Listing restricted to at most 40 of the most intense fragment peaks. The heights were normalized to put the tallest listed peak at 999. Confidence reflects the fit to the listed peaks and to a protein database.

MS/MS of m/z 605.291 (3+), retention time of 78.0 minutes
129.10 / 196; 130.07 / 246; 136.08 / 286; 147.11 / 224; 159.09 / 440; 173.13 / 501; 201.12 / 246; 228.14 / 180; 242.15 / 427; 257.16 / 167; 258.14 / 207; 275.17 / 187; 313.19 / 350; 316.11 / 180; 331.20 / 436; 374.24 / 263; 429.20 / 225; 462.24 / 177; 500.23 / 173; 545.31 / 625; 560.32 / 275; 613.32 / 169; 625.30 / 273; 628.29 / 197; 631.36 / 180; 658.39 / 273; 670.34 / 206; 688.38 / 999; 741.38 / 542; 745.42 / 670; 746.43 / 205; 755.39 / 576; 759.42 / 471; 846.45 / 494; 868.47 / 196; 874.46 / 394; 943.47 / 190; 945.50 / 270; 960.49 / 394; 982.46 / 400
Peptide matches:
* SLMSNWLGGGSVYMPSK	high
PTMs: none | Formula: C80H124N20O24S2 | Calculated monoisotopic mass: 1812.8539 Da | Intensity explained: 28% | Backbone bonds with an ion: 6 of 16 | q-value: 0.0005 | Protein match: Fibronectin type III domain protein (PBR_2610, D8DYW5) | Measured neutral mass: 1812.851 Da | Stretches of unproven order: S1-L2, M3-L7, G8-V12, P15-S16
Peaks accounted for: y1 (147.11), y3 (331.20), y4 (462.24), y5 (625.30), y10 (982.46), b2 (201.12), y1-H2O (129.10), y3-H2O (313.19), a2 (173.13), internal LGG (228.14), Y immonium (136.08), W immonium (159.09)
Probably mixed in: IQALDEALNSAGAWVQK (3+, m/z 605.32): b2 (242.15), y2 (275.17), y3 (374.24), y5 (631.36), b6 (670.34), y6 (688.38), b7 (741.38), y7 (759.42), y8 (846.45), y9 (960.49)

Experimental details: Sample species: Segatella baroniae B14. Conditions of this sample: strain: B14; material: cells; medium: M2-B. Digestion of the proteins employed trypsin. Acquisition details: instrument Q Exactive HF, fragmentation HCD.